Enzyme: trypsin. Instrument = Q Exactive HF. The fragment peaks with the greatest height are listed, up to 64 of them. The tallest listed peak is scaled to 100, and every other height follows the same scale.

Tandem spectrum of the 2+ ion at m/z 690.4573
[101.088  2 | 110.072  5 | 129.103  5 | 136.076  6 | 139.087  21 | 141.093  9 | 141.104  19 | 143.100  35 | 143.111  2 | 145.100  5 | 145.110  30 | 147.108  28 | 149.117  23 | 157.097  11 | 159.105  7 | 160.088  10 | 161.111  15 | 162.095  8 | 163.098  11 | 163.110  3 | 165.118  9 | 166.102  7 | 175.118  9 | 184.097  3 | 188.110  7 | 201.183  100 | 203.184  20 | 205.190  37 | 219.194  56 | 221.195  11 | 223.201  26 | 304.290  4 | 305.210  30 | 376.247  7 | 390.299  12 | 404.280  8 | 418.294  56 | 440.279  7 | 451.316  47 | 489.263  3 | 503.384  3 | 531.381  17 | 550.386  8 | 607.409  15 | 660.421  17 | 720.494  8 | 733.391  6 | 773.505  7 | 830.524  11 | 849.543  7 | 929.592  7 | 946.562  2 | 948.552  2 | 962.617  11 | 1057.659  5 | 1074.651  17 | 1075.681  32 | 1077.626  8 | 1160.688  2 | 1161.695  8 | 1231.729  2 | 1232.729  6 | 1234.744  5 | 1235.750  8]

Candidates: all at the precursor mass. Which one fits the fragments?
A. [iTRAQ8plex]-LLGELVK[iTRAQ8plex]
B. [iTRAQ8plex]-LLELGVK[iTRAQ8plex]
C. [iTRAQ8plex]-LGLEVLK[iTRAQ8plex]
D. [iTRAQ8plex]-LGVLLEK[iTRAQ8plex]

Answer: B

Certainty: near certain
Labelled peaks:
* 418.294 = b1+
* 451.316 = y1+
* 305.210 = whole tag
* 660.421 = b3+
* 531.381 = b2+
* 607.409 = y3+
* 390.299 = a1+
* 830.524 = b5+
* 962.617 = y6+
* 550.386 = y2+
* 720.494 = y4+
* 773.505 = b4+
* 849.543 = y5+
* 929.592 = b6+
* 503.384 = a2+